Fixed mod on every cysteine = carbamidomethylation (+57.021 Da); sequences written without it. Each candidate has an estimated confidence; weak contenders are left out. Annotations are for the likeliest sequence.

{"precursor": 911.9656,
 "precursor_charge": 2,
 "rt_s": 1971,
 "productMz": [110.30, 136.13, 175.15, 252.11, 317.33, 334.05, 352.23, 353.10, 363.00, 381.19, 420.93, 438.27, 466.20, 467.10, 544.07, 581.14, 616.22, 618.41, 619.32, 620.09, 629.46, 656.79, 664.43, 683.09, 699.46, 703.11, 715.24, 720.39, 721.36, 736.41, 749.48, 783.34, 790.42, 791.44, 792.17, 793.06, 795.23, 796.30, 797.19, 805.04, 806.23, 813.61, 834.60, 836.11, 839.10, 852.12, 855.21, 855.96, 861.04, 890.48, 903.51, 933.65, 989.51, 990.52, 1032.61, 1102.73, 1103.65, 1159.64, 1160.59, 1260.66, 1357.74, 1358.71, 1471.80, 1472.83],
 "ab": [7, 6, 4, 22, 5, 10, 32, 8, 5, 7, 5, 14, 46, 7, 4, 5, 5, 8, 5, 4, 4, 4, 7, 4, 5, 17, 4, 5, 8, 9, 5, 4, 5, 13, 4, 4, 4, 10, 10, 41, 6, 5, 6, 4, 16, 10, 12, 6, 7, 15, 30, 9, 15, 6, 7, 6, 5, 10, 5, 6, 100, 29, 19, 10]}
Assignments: {"y1 +R": 175.15, "y5": 720.39, "y6 +A": 791.44, "y7 +V": 890.48, "y8 +V": 989.51, "y9 +I": 1102.73, "y10 +G": 1159.64, "y11 +T": 1260.66, "y12 +P": 1357.74, "y13 +N": 1471.80, "y13++": 736.41, "y14++ +H": 805.04, "b3 +ITH": 352.23, "b4 +N": 466.20, "b6 +PT": 664.43, "b7 +G": 721.36, "b8 +I": 834.60, "b9 +V": 933.65, "b10 +V": 1032.61, "b11 +A": 1103.65, "a4": 438.27, "b3 isotope": 353.10, "b4 isotope": 467.10, "y8 isotope": 990.52, "y10 isotope": 1160.59, "y12 isotope": 1358.71, "y13 isotope": 1472.83}
Best hit: ITHNPTGIVVACQQER, probability 99%
Modifications: only the fixed ones; Precursor error: +0.6 ppm; Matched intensity: 61%; Cleavages seen: 11 of 15; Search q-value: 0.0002; Protein match: Peptide chain release factor 2 (prfB, A0AAX3W9U9); Protein positions: 261-276; Organism: Methylorubrum extorquens; Neutral mass: 1821.917 Da

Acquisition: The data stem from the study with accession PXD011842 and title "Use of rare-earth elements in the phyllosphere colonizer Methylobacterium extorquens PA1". This one is from Methylorubrum extorquens PA1. Experimental condition: strain: PA1; material: bacterial cells. Enzymatic digestion was performed using trypsin. Spectra were acquired by HCD fragmentation; the instrument was Orbitrap Fusion. The fragment scans are low resolution (about ±0.5 m/z).